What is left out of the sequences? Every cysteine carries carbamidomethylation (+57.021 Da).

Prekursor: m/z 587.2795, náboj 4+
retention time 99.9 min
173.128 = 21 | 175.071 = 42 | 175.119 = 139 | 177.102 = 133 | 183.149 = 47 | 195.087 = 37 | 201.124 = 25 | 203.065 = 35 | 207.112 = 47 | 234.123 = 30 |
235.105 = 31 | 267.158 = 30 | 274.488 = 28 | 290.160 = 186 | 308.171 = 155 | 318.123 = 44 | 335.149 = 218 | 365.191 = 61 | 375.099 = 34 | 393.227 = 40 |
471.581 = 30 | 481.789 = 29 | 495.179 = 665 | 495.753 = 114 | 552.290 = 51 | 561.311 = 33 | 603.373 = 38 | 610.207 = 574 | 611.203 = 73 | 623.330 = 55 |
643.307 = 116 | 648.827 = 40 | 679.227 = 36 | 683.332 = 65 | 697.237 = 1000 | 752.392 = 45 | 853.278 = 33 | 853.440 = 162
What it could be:
#1 GIHGMFPLHLAALSGFSDCCR (prob. 0.99)
PTMs: only the fixed ones; Molecular formula: C102H156N30O28S3; Matched intensity: 85%; Backbone bonds with an ion: 12 of 20; Species: Homo sapiens; Neutral mass: 2345.089 Da; Stretches of unproven order: G1-H3, M5-F6, P7-L8, L13-F16
Matched peaks: 175.119 y1 +R, 335.149 y2 +C, 495.179 y3 +C, 610.207 y4 +D, 697.237 y5 +S, 308.171 b3 +GIH, 365.191 b4 +G, 643.307 b6 +MF, 853.440 b8 +PL, 495.753 b9^2 +H, 552.290 b10^2 +L, 623.330 b12^2 +AA, 318.123 y2-NH3, 679.227 y5-H2O, 290.160 b3-H2O, 173.128 int. LS-CO, 175.071 int. SD-CO, 195.087 int. HG, 201.124 int. LS, 203.065 int. SD, 207.112 int. FS-CO, 235.105 int. FS, 393.227 int. HLAA

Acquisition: The sample originates from Homo sapiens. Recorded for this sample: material: cultured cells; fraction: HILIC fraction 13. Proteolytic enzyme: trypsin. MS2 fragmentation method: HCD.